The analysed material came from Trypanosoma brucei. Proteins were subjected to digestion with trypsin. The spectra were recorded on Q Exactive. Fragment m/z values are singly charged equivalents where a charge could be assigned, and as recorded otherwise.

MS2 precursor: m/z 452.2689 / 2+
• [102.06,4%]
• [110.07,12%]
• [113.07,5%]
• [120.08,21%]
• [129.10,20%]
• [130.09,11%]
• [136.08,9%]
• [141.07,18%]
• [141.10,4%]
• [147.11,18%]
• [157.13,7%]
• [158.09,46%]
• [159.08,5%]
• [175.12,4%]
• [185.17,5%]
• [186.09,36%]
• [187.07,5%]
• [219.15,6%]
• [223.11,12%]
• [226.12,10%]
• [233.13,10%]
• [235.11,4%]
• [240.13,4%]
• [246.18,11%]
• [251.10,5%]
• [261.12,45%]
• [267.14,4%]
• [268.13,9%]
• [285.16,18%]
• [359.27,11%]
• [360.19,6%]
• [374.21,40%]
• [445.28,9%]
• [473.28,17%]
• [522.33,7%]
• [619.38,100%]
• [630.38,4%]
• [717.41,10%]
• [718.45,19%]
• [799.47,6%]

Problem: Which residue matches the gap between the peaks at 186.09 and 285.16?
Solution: Between the peaks lies a gap of 99.07, matching valine (V), for which the residue mass is 99.07.

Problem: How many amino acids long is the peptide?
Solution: Number of residues: 8.

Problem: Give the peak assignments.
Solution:
147.11	y1
246.18	y2
359.27	y3
522.33	y4
619.38	y5
718.45	y6
186.09	b2
285.16	b3
129.10	y1-H2O
130.09	y1-NH3
267.14	b3-H2O
268.13	b3-NH3
158.09	a2
233.13	int(PY-CO)
261.12	int(PY)
360.19	int(VPY)
374.21	int(PYI)
473.28	int(VPYI)
136.08	Y immonium

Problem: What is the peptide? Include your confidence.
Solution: NAVPYIVK
Match confidence: 0.99

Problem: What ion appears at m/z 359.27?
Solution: Identity of m/z 359.27: y3 - the last 3 residues (IVK), charge 1+.

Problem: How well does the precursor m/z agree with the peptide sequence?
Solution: Calc. m/z 452.2686, error +0.8 ppm.

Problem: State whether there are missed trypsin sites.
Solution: The peptide contains none.